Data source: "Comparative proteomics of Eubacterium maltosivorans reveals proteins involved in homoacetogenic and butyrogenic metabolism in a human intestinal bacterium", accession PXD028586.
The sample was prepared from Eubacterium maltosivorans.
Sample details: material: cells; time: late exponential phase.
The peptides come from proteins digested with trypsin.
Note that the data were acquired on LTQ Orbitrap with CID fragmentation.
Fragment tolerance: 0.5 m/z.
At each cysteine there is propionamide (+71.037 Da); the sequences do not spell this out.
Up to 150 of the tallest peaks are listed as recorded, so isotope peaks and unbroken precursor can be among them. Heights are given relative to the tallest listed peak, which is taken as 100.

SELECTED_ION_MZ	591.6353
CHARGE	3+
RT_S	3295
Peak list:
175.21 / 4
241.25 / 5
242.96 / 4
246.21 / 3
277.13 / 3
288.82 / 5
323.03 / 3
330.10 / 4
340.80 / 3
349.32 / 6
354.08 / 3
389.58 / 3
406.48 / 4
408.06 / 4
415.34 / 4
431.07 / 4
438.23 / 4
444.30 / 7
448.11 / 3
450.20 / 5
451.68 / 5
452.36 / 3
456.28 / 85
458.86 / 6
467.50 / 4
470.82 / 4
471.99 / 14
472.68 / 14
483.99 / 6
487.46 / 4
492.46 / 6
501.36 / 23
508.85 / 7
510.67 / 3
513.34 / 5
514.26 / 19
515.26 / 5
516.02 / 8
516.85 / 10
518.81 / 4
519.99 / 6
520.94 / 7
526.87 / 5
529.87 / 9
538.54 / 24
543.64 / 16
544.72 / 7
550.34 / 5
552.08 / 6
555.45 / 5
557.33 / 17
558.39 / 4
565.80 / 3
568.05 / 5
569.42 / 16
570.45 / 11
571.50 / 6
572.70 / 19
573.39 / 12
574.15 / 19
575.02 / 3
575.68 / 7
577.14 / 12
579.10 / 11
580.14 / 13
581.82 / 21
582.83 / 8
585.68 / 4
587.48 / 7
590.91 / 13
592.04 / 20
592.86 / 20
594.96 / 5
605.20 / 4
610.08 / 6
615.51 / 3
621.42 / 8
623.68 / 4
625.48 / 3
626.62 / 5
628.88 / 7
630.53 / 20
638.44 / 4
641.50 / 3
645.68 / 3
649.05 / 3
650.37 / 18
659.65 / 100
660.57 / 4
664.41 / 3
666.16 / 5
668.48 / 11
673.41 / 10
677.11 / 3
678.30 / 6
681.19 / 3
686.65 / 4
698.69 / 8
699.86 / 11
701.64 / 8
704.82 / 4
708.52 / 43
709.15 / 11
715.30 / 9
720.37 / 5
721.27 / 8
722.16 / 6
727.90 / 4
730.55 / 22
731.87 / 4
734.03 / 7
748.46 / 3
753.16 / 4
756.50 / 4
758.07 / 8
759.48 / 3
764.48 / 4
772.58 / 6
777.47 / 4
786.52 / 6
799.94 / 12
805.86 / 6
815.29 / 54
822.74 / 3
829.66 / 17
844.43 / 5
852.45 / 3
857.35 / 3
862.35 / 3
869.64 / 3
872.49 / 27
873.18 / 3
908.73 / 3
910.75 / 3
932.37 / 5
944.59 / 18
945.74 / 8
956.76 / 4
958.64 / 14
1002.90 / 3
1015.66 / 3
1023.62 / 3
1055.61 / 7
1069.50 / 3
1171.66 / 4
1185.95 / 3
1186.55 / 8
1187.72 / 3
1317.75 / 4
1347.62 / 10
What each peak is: 175.21 is y1, 246.21 is y2, 456.28 is y4, 587.48 is y5, 715.30 is y6, 772.58 is y7, 829.66 is y8, 958.64 is y9, 581.82 is y11²⁺, 630.53 is y12²⁺, 708.52 is y13²⁺, 758.07 is y14²⁺, 514.26 is b6, 668.48 is b8, 944.59 is b10, 501.36 is b11²⁺, 529.87 is b12²⁺, 1186.55 is b13, 1317.75 is b14, 659.65 is b14²⁺, 799.94 is b17²⁺, 569.42 is y5-H2O, 472.68 is b10²⁺ or y13³⁺, 650.37 is b8-H2O or b14-H2O²⁺, 815.29 is y16²⁺ or b9, 515.26 is b6 13C, 945.74 is b10 13C, 1187.72 is b13 13C
Sequences that fit:
* SGGGVRPGFEGGQMPLAR | 99%
PTMs: none
Molecular formula: C75H121N25O23S
Theoretical neutral mass: 1771.8788 Da
Mass error: +3.0 ppm
Share of listed intensity explained: 42%
Backbone bonds with an ion: 13 of 17
Species: Eubacterium maltosivorans
Order taken from the database: S1-G4, P15-L16